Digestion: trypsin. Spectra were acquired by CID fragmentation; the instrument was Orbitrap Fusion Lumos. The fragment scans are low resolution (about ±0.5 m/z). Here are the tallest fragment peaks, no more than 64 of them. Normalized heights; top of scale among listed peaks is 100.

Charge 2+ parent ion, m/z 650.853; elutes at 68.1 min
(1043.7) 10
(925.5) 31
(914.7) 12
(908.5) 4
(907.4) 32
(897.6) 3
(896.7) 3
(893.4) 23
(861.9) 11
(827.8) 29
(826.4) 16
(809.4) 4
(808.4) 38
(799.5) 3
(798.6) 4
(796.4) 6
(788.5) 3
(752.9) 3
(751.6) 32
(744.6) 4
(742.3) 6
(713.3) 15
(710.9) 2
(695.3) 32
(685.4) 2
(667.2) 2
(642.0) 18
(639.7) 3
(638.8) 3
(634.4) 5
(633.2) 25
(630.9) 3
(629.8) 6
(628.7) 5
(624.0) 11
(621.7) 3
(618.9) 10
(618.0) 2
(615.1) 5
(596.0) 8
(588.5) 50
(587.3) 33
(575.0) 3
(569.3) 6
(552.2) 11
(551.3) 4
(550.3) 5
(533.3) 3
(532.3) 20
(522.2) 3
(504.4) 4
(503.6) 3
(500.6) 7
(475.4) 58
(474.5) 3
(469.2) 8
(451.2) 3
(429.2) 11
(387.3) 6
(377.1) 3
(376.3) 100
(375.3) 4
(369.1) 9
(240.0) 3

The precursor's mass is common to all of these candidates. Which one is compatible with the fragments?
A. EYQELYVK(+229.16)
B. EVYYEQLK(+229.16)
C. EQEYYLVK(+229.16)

C fits best.

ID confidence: 99%
Identified fragments:
- 369.1: b3-H2O
- 376.3: y1
- 387.3: b3
- 475.4: y2
- 532.3: b4-H2O
- 550.3: b4
- 588.5: y3
- 642.0: parent-H2O(2+)
- 695.3: b5-H2O
- 713.3: b5
- 751.6: y4
- 808.4: b6-H2O
- 826.4: b6
- 907.4: b7-H2O
- 914.7: y5
- 925.5: b7
- 1043.7: y6